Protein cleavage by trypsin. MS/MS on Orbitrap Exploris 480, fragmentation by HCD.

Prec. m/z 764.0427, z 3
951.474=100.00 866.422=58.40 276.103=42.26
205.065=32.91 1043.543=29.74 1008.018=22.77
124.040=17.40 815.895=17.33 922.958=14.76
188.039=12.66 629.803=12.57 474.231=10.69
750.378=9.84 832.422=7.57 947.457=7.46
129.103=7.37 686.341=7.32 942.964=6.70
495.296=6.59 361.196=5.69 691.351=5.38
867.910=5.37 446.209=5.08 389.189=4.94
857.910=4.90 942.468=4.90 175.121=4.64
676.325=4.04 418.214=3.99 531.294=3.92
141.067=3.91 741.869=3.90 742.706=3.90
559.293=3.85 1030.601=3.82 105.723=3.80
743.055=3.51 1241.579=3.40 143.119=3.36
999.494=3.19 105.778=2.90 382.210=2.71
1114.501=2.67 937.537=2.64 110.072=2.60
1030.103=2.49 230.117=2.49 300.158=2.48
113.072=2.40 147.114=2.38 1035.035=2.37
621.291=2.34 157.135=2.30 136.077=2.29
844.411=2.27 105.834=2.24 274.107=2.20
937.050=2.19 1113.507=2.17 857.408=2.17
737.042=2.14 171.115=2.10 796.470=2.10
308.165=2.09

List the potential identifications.
GM[Oxidation]ALGITMQLPVDDRHNYSR
Certainty: secure

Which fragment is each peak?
{"y_1": 175.121, "y_5": 676.325, "y_6": 832.422, "y_7": 947.457, "y_7^2+": 474.231, "y_10^2+": 629.803, "y_11^2+": 686.341, "y_12^2+": 750.378, "y_13^2+": 815.895, "y_14^2+": 866.422, "y_15^2+": 922.958, "y_16^2+": 951.474, "y_17^2+": 1008.018, "y_18^2+": 1043.543, "b_2": 205.065, "b_3": 276.103, "b_4": 389.189, "b_5": 446.209, "b_6": 559.293, "y_10-17": 1241.579, "y_10-17^2+": 621.291, "y_12-17^2+": 741.869, "y_14-18^2+": 857.408, "y_14-17^2+": 857.910, "y_16-18^2+": 942.468, "y_16-17^2+": 942.964, "y_17-17^2+": 999.494, "y_18-17^2+": 1035.035, "b_2-64": 141.067, "b_5-64": 382.210, "b_6-64": 495.296, "a_5": 418.214, "internal LG-28": 143.119, "internal LG": 171.115, "imm H": 110.072, "imm Y": 136.077}